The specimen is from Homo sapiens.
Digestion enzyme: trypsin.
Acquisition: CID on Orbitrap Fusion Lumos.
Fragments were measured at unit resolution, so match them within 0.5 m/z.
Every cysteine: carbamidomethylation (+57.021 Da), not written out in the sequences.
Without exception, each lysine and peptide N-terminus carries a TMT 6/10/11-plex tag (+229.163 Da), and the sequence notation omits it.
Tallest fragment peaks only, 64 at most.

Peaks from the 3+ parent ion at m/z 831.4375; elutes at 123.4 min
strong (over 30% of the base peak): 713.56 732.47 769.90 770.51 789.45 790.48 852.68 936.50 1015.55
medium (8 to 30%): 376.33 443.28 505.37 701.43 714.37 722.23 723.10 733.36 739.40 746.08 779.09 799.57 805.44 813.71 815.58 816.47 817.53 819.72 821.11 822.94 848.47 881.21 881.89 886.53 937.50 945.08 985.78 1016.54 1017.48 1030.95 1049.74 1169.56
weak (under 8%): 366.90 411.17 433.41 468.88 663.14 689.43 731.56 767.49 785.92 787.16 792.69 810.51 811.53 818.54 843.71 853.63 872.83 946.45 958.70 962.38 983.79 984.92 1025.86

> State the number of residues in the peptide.
A total of 19 residues.

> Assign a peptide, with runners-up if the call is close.
NVPQFAEPTETLFGPDSGK
Estimated confidence: near certain

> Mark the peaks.
769.90 -> b12-H2O++, 789.45 -> y6, 936.50 -> y7, 732.47 -> y5, 1015.55 -> b7, 852.68 -> b13++, 790.48 -> y6 13C, 713.56 -> b11-H2O++, 881.21 -> b14++, 1016.54 -> b7 13C, 779.09 -> b12++, 937.50 -> y7 13C, 815.58 -> b5, 886.53 -> b6, 739.40 -> y12++, 733.36 -> y5 13C, 1049.74 -> y8, 443.28 -> b2, 816.47 -> b5 13C, 376.33 -> y1, 433.41 -> y2, 366.90 -> y5++, 468.88 -> y7++